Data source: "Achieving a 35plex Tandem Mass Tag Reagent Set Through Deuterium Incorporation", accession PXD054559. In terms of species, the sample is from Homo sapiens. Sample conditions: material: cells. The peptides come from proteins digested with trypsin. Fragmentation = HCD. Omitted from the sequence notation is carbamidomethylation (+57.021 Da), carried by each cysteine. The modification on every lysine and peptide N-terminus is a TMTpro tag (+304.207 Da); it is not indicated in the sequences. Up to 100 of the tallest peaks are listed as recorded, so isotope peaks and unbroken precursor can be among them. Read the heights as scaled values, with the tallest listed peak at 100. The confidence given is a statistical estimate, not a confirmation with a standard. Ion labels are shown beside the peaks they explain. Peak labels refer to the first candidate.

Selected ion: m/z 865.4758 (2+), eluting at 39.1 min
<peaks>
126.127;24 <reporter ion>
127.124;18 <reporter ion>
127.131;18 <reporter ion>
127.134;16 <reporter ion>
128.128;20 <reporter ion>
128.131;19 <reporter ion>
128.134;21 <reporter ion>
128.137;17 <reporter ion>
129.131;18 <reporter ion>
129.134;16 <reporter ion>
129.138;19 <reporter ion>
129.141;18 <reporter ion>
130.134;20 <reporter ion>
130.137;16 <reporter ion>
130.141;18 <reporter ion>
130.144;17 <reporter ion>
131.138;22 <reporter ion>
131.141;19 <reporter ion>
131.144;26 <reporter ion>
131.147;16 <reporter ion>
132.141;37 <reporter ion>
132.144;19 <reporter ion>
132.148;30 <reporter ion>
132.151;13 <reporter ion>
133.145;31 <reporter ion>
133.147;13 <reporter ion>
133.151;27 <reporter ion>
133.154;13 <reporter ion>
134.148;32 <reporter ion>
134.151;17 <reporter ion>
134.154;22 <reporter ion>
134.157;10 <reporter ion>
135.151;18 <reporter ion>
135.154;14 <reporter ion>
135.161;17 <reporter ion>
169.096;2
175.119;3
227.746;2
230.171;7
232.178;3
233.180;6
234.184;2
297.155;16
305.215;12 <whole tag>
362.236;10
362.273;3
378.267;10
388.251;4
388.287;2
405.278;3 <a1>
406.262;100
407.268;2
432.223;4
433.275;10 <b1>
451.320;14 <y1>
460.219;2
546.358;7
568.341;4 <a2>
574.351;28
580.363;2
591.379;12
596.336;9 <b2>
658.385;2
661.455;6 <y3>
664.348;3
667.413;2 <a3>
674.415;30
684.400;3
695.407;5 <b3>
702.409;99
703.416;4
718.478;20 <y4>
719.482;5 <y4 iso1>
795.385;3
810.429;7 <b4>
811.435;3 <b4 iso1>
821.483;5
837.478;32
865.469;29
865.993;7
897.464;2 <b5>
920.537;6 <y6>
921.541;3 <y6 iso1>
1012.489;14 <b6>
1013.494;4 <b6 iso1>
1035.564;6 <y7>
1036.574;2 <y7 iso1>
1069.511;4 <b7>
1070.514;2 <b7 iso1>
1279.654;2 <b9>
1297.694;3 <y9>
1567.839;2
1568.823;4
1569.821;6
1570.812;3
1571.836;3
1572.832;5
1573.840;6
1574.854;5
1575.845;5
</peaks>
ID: QYVDSDGPLK - 0.90
Molecular formula: C65[13C]14H126N14[15N]4O24; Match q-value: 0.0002; Protein: TAF5-like RNA polymerase II p300/CBP-associated factor-associated factor 65 kDa subunit 5L (TAF5L, O75529); Protein positions: 21-30; Taxon: Homo sapiens; Stretches of unproven order: P8-L9